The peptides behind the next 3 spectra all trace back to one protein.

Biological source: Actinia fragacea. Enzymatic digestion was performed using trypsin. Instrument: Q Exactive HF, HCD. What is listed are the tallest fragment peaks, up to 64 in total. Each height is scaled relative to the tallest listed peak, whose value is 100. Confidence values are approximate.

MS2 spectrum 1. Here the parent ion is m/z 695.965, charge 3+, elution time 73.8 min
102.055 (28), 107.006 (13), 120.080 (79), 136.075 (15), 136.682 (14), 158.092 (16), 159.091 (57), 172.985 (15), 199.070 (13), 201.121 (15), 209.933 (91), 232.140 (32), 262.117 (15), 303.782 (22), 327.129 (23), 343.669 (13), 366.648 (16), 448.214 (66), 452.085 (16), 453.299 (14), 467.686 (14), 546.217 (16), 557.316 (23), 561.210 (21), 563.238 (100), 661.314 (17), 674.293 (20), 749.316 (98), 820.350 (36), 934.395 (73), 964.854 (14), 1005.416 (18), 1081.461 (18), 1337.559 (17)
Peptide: AGSESEIMEAFNAWDSEGR
Assignment confidence: firm
Ions assigned: E immonium = 102.055 | F immonium = 120.080 | y1-NH3 = 158.092 | W immonium = 159.091 | y2 = 232.140 | int(FN) = 262.117 | b4-H2O = 327.129 | y6-NH3^2+ = 366.648 | y4 = 448.214 | y5-NH3 = 546.217 | b6 = 561.210 | y5 = 563.238 | b7 = 674.293 | y6 = 749.316 | y7 = 820.350 | y8 = 934.395 | b10 = 1005.416 | y9 = 1081.461 | b13 = 1337.559

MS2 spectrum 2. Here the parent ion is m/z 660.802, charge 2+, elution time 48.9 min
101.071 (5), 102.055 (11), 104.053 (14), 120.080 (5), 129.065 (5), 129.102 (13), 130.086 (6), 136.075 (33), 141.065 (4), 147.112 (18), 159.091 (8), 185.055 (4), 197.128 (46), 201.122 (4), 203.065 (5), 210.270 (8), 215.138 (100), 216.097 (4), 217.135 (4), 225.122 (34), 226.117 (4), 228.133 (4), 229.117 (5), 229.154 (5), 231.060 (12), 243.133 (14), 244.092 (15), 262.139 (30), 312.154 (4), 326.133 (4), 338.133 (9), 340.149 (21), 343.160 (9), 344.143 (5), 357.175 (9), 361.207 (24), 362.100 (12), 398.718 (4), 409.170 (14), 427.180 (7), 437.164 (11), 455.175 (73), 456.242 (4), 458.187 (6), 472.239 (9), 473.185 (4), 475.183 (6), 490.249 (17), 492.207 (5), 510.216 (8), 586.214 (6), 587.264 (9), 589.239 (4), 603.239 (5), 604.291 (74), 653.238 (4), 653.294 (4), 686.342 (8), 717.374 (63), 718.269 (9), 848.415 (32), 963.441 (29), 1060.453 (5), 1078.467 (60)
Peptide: ELDDMINEVDK
Assignment confidence: firm
Ions assigned: a1 = 102.055 | M immonium = 104.053 | y1-H2O = 129.102 | y1-NH3 = 130.086 | y1 = 147.112 | int(LD-CO) = 201.122 | int(DD-CO) = 203.065 | a2 = 215.138 | int(NE-CO) = 216.097 | b2-H2O = 225.122 | int(IN) = 228.133 | int(LD) = 229.117 | int(DD) = 231.060 | b2 = 243.133 | int(NE) = 244.092 | y2 = 262.139 | b3-H2O = 340.149 | int(NEV) = 343.160 | int(LDD) = 344.143 | int(INE) = 357.175 | y3 = 361.207 | int(DDM) = 362.100 | b4-H2O = 455.175 | int(INEV) = 456.242 | int(NEVD) = 458.187 | y4-H2O = 472.239 | b4 = 473.185 | int(LDDM) = 475.183 | y4 = 490.249 | b5-H2O = 586.214 | y5-NH3 = 587.264 | y5 = 604.291 | y6 = 717.374 | y7 = 848.415 | y8 = 963.441 | y9-H2O = 1060.453 | y9 = 1078.467

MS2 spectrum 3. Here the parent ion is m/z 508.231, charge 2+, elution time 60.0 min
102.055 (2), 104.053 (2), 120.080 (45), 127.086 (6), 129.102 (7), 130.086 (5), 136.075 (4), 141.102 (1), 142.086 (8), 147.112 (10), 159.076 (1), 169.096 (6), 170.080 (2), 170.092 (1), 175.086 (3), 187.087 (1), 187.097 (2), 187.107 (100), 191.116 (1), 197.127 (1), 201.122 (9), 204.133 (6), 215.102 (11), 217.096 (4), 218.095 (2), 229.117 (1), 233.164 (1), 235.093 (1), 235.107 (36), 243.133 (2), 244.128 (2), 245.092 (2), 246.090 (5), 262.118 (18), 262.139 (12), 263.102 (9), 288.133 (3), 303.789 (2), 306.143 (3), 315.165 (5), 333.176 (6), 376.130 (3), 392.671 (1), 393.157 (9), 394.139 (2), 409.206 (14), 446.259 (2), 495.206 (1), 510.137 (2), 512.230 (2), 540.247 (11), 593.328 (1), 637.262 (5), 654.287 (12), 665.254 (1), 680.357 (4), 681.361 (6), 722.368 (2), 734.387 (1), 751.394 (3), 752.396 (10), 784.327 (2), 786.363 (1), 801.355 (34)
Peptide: DVFNMFDK
Assignment confidence: firm
Ions assigned: M immonium = 104.053 | F immonium = 120.080 | y1-H2O = 129.102 | y1-NH3 = 130.086 | y1 = 147.112 | a2 = 187.107 | b2 = 215.102 | int(NM-CO) = 218.095 | y2-H2O = 244.128 | int(NM) = 246.090 | int(FN) = 262.118 | y2 = 262.139 | y6-NH3^2+ = 392.671 | int(FNM) = 393.157 | int(MFD) = 394.139 | y3 = 409.206 | y4 = 540.247 | y5-NH3 = 637.262 | y5 = 654.287 | y6-NH3 = 784.327 | y6 = 801.355
Probable second peptide in the scan: DFASFIEGK/2 at m/z 507.25, with y2 = 204.133 | b2 = 263.102 | y3 = 333.176 | y4 = 446.259 | y5 = 593.328 | y6 = 680.357 | y7 = 751.394

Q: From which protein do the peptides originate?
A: Calmodulin-like protein 12 (LOC116305655, A0A6P8IVY0, Actinia tenebrosa).

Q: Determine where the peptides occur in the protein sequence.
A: DVFNMFDK (196-203), ELDDMINEVDK (229-239), AGSESEIMEAFNAWDSEGR (260-278).

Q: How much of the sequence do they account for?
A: 38 of 327 residues (12%).